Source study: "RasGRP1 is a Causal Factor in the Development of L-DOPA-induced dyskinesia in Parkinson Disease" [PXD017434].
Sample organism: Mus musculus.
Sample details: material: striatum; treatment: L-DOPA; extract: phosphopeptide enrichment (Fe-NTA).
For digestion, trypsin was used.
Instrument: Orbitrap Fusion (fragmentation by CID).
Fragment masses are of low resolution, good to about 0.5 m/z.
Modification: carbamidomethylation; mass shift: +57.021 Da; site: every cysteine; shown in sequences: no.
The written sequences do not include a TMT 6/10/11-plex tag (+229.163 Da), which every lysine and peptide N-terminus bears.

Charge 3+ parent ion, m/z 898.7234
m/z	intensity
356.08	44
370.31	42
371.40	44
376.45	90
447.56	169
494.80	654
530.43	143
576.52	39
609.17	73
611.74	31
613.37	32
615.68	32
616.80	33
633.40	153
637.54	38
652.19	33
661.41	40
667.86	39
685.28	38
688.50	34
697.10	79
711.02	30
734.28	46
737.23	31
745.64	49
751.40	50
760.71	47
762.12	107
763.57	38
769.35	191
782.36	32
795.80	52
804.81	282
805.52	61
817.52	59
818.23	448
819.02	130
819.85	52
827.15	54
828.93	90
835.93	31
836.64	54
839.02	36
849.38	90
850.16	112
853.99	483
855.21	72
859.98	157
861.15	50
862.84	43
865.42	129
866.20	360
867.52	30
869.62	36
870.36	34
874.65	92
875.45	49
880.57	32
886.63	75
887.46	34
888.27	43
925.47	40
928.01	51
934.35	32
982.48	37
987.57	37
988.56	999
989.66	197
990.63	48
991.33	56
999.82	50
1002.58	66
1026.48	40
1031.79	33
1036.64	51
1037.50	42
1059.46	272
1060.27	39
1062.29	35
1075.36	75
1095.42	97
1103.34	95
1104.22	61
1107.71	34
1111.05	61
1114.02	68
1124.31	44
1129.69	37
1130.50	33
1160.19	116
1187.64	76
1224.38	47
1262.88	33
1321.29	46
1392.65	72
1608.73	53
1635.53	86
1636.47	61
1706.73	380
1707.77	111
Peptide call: AGEAS(+79.97)AES(+79.97)TGAADGAAPEEGEAK
P(correct): 65%
Not ruled out: AGEAS(+79.97)AEST(+79.97)GAADGAAPEEGEAK (prob. 30%)
Source protein: Brain acid soluble protein 1 (Basp1, Q91XV3); Position in protein: 124-146; Organism: Mus musculus
Fragment matches (top candidate):
y1: 376.45
y2: 447.56
y7++: 494.80
y8++ or a4: 530.43
y3: 576.52
y4: 633.40
b11++: 661.41
y14++: 751.40
b15-H3PO4++: 769.35
b16-H3PO4++: 804.81
b15++: 818.23
y16-H3PO4++: 836.64
b16++: 853.99
prec-H3PO4+++: 866.20
b7: 925.47
b19-H3PO4++: 982.48
y7: 988.56
y7 iso1: 989.66
y8: 1059.46
y8 iso1: 1060.27
b9-H3PO4 or y20-H2O++: 1095.42
b22-H3PO4++: 1111.05
b22++ or y21-H2O++: 1160.19
y10: 1187.64
b12: 1392.65
b16-H3PO4: 1608.73
b15: 1635.53
b15 iso1: 1636.47
b16: 1706.73
b16 iso1: 1707.77